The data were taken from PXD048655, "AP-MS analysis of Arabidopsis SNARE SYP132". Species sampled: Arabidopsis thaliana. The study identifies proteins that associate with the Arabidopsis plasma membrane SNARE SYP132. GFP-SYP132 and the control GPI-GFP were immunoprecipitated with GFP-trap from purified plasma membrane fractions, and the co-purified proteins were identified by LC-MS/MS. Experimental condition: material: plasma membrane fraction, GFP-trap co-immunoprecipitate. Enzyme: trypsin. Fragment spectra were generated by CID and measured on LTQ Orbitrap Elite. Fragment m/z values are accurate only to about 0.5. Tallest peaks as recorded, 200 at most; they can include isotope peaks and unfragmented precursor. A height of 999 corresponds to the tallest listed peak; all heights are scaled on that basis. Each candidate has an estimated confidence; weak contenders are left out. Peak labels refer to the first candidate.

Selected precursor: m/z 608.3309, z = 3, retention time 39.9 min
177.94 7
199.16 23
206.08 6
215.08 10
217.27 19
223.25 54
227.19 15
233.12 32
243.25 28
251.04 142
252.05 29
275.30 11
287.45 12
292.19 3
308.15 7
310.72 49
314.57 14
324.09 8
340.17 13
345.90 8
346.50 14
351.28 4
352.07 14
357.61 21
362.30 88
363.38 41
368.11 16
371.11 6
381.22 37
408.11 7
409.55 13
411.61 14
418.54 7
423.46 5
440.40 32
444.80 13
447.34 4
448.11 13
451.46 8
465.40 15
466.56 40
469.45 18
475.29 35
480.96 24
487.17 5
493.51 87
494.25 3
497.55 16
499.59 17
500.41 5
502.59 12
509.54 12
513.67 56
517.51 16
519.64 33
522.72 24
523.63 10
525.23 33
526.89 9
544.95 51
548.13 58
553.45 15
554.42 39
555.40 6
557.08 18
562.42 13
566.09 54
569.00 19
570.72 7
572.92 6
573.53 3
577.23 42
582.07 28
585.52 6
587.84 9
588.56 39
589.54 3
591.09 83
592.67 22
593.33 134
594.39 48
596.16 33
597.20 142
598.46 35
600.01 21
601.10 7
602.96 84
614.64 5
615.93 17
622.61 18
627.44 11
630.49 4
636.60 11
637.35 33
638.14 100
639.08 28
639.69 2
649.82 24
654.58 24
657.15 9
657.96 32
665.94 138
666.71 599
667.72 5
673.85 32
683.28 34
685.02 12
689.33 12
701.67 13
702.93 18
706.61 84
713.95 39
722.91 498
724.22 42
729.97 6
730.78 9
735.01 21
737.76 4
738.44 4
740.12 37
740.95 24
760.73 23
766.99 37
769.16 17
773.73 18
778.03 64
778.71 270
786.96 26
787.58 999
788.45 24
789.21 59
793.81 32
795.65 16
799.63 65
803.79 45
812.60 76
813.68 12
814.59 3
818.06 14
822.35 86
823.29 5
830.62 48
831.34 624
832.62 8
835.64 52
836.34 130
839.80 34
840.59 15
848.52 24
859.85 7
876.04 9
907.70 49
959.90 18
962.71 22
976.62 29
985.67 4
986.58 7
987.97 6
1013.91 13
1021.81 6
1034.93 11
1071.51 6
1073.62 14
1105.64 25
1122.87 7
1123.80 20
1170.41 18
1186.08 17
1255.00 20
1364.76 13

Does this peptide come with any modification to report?
Modifications to report: none.

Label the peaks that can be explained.
233.12,b2-H2O
251.04,b2
362.30,b3-H2O
475.29,b4-H2O
493.51,b4 or b13+++
588.56,y5
589.54,y5 13C
665.94,y12++
722.91,y13++
786.96,y14++

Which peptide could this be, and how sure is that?
YSELGSVKEELELAKK
Estimated probability: 99%

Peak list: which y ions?
y5, y12, y13 and y14.

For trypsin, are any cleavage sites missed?
Yes, 2: after K8 and K15.

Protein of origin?
Pyruvate, phosphate dikinase regulatory protein 1, chloroplastic (RP1, O49562), residues 343 to 358 (shared; other genes: 3).

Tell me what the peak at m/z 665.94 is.
Ion y12++ is the peak at m/z 665.94: the last 12 residues (GSVKEELELAKK), charge 2+.